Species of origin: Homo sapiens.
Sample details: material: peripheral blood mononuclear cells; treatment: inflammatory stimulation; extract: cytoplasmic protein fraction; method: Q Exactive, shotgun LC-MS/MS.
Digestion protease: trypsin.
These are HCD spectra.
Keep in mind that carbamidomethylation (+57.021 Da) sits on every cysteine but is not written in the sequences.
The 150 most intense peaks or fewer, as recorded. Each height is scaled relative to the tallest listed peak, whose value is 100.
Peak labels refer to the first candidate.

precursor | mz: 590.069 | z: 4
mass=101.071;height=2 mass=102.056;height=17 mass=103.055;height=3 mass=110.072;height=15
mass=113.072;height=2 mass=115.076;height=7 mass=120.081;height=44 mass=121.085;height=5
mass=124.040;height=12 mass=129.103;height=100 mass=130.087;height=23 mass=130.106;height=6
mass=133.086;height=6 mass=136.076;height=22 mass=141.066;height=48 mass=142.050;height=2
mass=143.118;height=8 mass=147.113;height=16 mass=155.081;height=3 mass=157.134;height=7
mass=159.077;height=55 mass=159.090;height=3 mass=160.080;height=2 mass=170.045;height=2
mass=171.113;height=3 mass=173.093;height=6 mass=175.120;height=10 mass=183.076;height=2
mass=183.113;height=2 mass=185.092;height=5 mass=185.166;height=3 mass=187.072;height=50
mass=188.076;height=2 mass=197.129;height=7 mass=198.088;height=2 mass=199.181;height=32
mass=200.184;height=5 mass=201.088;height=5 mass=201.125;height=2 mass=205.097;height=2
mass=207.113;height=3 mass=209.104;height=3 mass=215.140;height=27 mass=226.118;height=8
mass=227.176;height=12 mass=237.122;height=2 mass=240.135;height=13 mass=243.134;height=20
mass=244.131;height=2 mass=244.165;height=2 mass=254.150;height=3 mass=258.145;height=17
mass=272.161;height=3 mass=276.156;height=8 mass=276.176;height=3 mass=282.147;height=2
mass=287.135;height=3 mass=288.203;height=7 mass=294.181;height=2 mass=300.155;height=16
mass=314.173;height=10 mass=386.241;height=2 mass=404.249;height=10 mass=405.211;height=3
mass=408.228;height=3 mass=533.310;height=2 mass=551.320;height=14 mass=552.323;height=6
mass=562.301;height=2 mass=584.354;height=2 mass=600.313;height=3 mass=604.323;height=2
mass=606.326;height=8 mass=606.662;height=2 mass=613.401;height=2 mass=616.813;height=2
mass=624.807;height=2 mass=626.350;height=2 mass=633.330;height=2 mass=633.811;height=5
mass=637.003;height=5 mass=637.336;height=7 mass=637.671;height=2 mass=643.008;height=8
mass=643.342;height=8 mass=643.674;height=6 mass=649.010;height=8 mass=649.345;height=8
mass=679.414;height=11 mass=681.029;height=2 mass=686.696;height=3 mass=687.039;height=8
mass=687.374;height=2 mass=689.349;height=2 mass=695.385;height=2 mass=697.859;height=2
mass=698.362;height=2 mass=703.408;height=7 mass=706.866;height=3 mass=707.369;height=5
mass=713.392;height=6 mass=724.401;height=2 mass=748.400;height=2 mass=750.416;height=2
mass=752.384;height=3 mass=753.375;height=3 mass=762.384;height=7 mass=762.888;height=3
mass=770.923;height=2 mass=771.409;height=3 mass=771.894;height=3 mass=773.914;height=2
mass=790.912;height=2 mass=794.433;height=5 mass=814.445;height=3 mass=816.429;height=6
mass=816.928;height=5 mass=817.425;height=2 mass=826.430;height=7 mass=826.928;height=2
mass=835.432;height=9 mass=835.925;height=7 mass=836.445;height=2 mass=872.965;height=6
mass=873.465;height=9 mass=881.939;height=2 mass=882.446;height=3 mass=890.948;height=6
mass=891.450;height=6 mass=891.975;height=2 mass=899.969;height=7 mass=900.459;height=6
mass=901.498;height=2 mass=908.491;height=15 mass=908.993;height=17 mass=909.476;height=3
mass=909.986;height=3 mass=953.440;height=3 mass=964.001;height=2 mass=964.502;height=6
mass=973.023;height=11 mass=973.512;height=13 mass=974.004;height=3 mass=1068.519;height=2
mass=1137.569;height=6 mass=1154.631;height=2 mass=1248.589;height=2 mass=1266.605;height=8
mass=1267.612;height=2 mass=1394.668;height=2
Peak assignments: 147.11 is y1 +K, 276.16 is y2 +E, 404.25 is y3 +K, 551.32 is y4 +F, 679.41 is y5 +K, 794.43 is y6 +D, 616.81 is y10++, 752.38 is y12++ +RD, 816.43 is y13++ +K, 872.97 is y14++ +I, 908.49 is y15++ +A, 973.02 is y16++ +E, 649.01 is y16+++, 686.70 is y17+++ +L, 724.40 is y18+++ +L, 187.07 is b2 +GE, 300.16 is b3 +L, 129.10 is y1-H2O, 130.09 is y1-NH3, 258.15 is y2-H2O, 386.24 is y3-H2O, 533.31 is y4-H2O, 899.97 is y15-NH3++, 964.00 is y16-H2O++, 964.50 is y16-NH3++, 282.15 is b3-H2O, 159.08 is a2, 272.16 is a3, 314.17 is int(LEA), 405.21 is int(FKE), 102.06 is imm. E, 120.08 is imm. F, 121.09 is imm. F isotope, 130.11 is y1-H2O isotope, 160.08 is a2 isotope, 188.08 is b2 isotope, 552.32 is y4 isotope, 649.35 is y16+++ isotope, 816.93 is y13++ isotope, 817.43 is y13++ 2nd isotope, 873.47 is y14++ isotope, 908.99 is y15++ isotope
Proposed peptide: GELLEAIKRDFGSFDKFKEK, near certain
Chemical formula: C108H169N27O32
Explained intensity: 48%
Protein match: Superoxide dismutase [Mn], mitochondrial (SOD2, P04179)
Neutral mass: 2356.247 Da
Residues whose order the peaks leave open: G1-E2, R9-D10, F11-F14